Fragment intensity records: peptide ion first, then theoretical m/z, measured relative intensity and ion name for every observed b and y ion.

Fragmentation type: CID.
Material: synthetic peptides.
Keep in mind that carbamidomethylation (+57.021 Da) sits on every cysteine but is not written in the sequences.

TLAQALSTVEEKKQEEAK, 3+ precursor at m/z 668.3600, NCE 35
1518.801 : 1 <y13>
1405.717 : 1 <y12>
1399.779 : 1 <b13>
1318.685 : 1 <y11>
1271.684 : 1 <b12>
1143.589 : 1 <b11>
1118.569 : 1 <y9>
1014.547 : 1 <b10>
989.526 : 1 <y8>
951.513 : 1 <y17++>
928.984 : 1 <b17++>
894.971 : 100 <y16++>
893.465 : 5 <b16++>
885.504 : 1 <b9>
860.484 : 5 <y7>
859.452 : 20 <y15++>
828.944 : 1 <b15++>
795.423 : 21 <y14++>
786.436 : 2 <b8>
764.422 : 1 <b14++>
759.904 : 12 <y13++>
732.389 : 1 <y6>
703.362 : 7 <y12++>
700.393 : 1 <b13++>
685.388 : 1 <b7>
659.846 : 4 <y11++>
636.346 : 2 <b12++>
609.322 : 1 <y10++>
604.294 : 1 <y5>
598.356 : 18 <b6>
559.788 : 1 <y9++>
495.267 : 1 <y8++>
485.272 : 1 <b5>
476.235 : 1 <y4>
430.745 : 1 <y7++>
414.235 : 1 <b4>
347.193 : 1 <y3>
286.176 : 2 <b3>
238.621 : 1 <y4++>
218.150 : 1 <y2>
215.139 : 4 <b2>

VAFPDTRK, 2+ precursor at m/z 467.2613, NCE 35
834.447 : 1 <y7>
787.410 : 2 <b7>
763.410 : 14 <y6>
631.309 : 1 <b6>
616.341 : 85 <y5>
530.261 : 3 <b5>
519.289 : 4 <y4>
417.727 : 10 <y7++>
415.234 : 1 <b4>
404.262 : 14 <y3>
394.208 : 1 <b7++>
382.208 : 100 <y6++>
318.181 : 10 <b3>
308.674 : 11 <y5++>
303.214 : 1 <y2>
260.148 : 1 <y4++>
171.113 : 7 <b2>
147.113 : 1 <y1>

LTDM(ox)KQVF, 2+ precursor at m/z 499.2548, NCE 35
884.418 : 9 <y7>
832.423 : 69 <b7>
783.371 : 54 <y6>
733.355 : 37 <b6>
668.344 : 10 <y5>
605.296 : 7 <b5>
521.308 : 7 <y4>
477.201 : 23 <b4>
442.713 : 12 <y7++>
416.715 : 100 <b7++>
393.213 : 5 <y3>
392.189 : 11 <y6++>
367.181 : 41 <b6++>
334.675 : 1 <y5++>
330.166 : 4 <b3>
303.152 : 2 <b5++>
265.155 : 25 <y2>
261.158 : 3 <y4++>
215.139 : 19 <b2>
166.086 : 45 <y1>

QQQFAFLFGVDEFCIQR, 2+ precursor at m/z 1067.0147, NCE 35
1958.911 : 4 <b16>
1876.905 : 3 <y15>
1830.852 : 3 <b15>
1748.846 : 6 <y14>
1717.768 : 2 <b14>
1601.778 : 11 <y13>
1557.737 : 5 <b13>
1530.741 : 31 <y12>
1410.669 : 5 <b12>
1383.673 : 50 <y11>
1281.626 : 5 <b11>
1270.589 : 75 <y10>
1166.599 : 11 <b10>
1123.520 : 100 <y9>
1067.531 : 1 <b9>
1066.499 : 1 <y8>
1010.509 : 23 <b8>
1002.985 : 13 <y16++>
967.430 : 67 <y7>
938.956 : 43 <y15++>
874.927 : 3 <y14++>
863.441 : 13 <b7>
852.403 : 22 <y6>
801.393 : 2 <y13++>
765.874 : 3 <y12++>
750.357 : 6 <b6>
723.361 : 16 <y5>
692.340 : 2 <y11++>
635.798 : 1 <y10++>
603.289 : 4 <b5>
576.292 : 14 <y4>
562.264 : 1 <y9++>
532.251 : 2 <b4>
416.262 : 4 <y3>
385.183 : 2 <b3>
303.178 : 1 <y2>

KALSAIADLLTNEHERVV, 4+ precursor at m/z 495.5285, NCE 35
1211.699 : 1 <b12>
996.609 : 1 <b10>
983.490 : 1 <y8>
931.510 : 1 <b17++>
890.484 : 1 <y16++>
883.525 : 8 <b9>
790.426 : 8 <y14++>
770.441 : 22 <b8>
768.400 : 4 <y6>
754.907 : 1 <y13++>
739.404 : 1 <b14++>
698.365 : 65 <y12++>
662.846 : 100 <y11++>
655.414 : 16 <b7>
639.357 : 6 <y5>
621.343 : 7 <b17+++>
617.671 : 4 <y17+++>
606.353 : 10 <b12++>
605.333 : 40 <y10++>
588.320 : 2 <b16+++>
584.377 : 48 <b6>
556.297 : 2 <y15+++>
549.332 : 92 <b11++>
548.791 : 93 <y9++>
536.286 : 1 <b15+++>
527.286 : 4 <y14+++>
503.607 : 4 <y13+++>
502.298 : 4 <y4>
498.808 : 1 <b10++>
493.272 : 1 <b14+++>
471.293 : 37 <b5>
465.912 : 62 <y12+++>
442.266 : 79 <b9++>
442.233 : 79 <y11+++>
441.725 : 15 <y7++>
403.891 : 12 <y10+++>
400.255 : 4 <b4>
385.724 : 14 <b8++>
384.704 : 8 <y6++>
373.256 : 5 <y3>
366.196 : 4 <y9+++>
328.502 : 19 <y8+++>
328.211 : 19 <b7++>
320.182 : 3 <y5++>
313.223 : 5 <b3>
292.692 : 10 <b6++>
236.150 : 1 <b5++>
217.155 : 1 <y2>
200.139 : 2 <b2>
187.132 : 4 <y3++>
157.115 : 1 <b3++>